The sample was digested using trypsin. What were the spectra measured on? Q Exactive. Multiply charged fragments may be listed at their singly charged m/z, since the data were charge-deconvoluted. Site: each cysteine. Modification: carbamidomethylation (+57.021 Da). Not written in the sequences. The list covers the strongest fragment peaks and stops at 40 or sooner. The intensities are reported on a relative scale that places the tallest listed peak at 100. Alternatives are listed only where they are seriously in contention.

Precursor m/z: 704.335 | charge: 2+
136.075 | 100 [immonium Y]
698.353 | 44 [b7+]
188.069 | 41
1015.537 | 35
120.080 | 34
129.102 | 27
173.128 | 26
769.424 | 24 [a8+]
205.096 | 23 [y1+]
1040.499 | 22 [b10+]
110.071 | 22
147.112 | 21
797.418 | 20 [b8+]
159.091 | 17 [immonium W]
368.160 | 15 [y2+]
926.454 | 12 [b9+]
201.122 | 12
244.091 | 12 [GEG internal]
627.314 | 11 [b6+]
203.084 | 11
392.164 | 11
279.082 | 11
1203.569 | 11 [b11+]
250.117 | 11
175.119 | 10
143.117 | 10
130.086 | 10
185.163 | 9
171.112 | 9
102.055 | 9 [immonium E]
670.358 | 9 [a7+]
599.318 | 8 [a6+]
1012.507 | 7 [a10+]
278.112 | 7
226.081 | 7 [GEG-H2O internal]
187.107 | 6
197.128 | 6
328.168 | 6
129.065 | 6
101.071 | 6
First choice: RGEGNIAVENYW
P(correct): 99%
Elemental formula: C62H90N18O20
Theoretical neutral mass: 1406.6579 Da
Explained intensity: 50%
Cleavages seen: 6 of 11
Observed mass: 1406.655 Da